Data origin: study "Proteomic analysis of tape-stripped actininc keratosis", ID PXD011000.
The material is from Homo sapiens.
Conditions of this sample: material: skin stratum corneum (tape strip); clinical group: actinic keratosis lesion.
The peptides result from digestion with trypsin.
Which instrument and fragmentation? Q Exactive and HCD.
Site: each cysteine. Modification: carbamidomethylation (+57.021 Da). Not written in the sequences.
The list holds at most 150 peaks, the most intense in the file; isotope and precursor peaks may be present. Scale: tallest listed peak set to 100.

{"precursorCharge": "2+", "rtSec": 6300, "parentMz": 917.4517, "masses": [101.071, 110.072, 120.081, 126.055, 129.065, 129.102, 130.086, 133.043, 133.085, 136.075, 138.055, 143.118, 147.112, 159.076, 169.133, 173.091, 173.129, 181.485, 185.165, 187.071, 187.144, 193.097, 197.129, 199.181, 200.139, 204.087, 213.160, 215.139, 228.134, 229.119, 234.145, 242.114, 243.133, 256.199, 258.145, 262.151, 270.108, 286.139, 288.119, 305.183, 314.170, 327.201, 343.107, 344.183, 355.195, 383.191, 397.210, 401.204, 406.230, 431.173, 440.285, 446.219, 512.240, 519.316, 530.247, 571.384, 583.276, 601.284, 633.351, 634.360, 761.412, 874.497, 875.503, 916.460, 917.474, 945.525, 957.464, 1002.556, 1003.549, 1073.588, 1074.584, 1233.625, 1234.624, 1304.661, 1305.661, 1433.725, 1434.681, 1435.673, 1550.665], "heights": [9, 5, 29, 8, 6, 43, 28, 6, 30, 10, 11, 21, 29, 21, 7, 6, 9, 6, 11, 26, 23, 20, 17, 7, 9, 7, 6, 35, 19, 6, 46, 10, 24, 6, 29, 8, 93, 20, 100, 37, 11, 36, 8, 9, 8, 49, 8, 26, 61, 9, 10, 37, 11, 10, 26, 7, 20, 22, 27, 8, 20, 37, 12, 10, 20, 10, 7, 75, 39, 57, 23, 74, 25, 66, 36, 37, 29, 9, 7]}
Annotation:
- 147.112: y(1)
- 234.145: y(2)
- 305.183: y(3)
- 406.230: y(4)
- 519.316: y(5)
- 633.351: y(6)
- 761.412: y(7)
- 874.497: y(8)
- 945.525: y(9)
- 1002.556: y(10)
- 1073.588: y(11)
- 1233.625: y(12)
- 1304.661: y(13)
- 187.071: b(2)
- 288.119: b(3)
- 401.204: b(4)
- 530.247: b(5)
- 601.284: b(6)
- 129.102: y(1)-18
- 130.086: y(1)-17
- 270.108: b(3)-18
- 383.191: b(4)-18
- 512.240: b(5)-18
- 583.276: b(6)-18
- 159.076: a(2)
- 129.065: AG internal
- 173.091: AT internal
- 187.144: TL-28 internal
- 197.129: TL-18 internal
- 200.139: NL-28 internal
- 215.139: TL internal
- 228.134: NL internal
- 243.133: LE internal
- 314.170: LEA internal
- 344.183: TLE internal
- 101.071: imm Q
- 133.043: imm C(cam)
- 634.360: y(6) iso1
- 875.503: y(8) iso1
- 1074.584: y(11) iso1
- 1234.624: y(12) iso1
- 1305.661: y(13) iso1
Best candidate: DATLEACAGALQNLTASK
Chance of being right: 99%
Mods: only the fixed ones
Theoretical neutral mass: 1832.8938 Da
Mass error: -2.7 ppm
Cleavages seen: 16 of 17
Taxon: Homo sapiens
Observed mass: 1832.889 Da
Order taken from the database: D1-A2